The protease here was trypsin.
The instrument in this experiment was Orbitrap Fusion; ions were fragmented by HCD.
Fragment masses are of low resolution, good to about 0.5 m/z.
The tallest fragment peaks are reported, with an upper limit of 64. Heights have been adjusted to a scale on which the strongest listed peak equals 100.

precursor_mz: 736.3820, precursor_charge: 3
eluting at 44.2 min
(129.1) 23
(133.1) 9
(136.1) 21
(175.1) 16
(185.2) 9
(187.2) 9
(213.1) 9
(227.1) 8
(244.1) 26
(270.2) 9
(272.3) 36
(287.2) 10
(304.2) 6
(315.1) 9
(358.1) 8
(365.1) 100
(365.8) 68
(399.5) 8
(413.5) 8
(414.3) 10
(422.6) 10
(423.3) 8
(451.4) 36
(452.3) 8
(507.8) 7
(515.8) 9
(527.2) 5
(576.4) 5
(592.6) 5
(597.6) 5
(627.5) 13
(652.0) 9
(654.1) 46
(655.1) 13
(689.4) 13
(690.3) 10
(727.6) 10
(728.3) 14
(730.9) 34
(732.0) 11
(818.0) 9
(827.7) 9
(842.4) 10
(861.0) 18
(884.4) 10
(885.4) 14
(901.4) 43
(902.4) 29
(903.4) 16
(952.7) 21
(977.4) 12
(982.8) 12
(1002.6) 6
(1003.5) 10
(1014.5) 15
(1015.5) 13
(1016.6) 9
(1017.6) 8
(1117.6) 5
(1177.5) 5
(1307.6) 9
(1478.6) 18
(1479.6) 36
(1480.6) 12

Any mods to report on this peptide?
Negative.

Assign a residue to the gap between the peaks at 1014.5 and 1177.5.
That is a gap of 163.0, so it matches tyrosine (Y) (residue mass 163.1).

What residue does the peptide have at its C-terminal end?
R, that is, arginine.

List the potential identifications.
FRALSNPDLYEGDGELRVR
How sure: 99%

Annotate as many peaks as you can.
136.1 -> Y immonium; 175.1 -> y1; 272.3 -> y4^2+; 304.2 -> b2; 358.1 -> b3-NH3; 365.1 -> y6^2+; 422.6 -> y7^2+; 451.4 -> b8^2+ or y8^2+; 507.8 -> b9^2+; 515.8 -> y9^2+; 597.6 -> y10^2+; 654.1 -> y11^2+ or b11^2+; 689.4 -> b6; 884.4 -> y8-NH3 or b8-NH3; 901.4 -> b8 or y8; 952.7 -> y17^2+; 1014.5 -> b9; 1177.5 -> b10; 1478.6 -> b13

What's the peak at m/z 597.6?
Peak m/z 597.6 -> y10^2+: the last 10 residues (YEGDGELRVR), charge 2+.

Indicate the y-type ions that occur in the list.
y1, y4, y6, y7, y9, y10 and y17.

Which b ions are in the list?
b2, b6, b9, b10 and b13.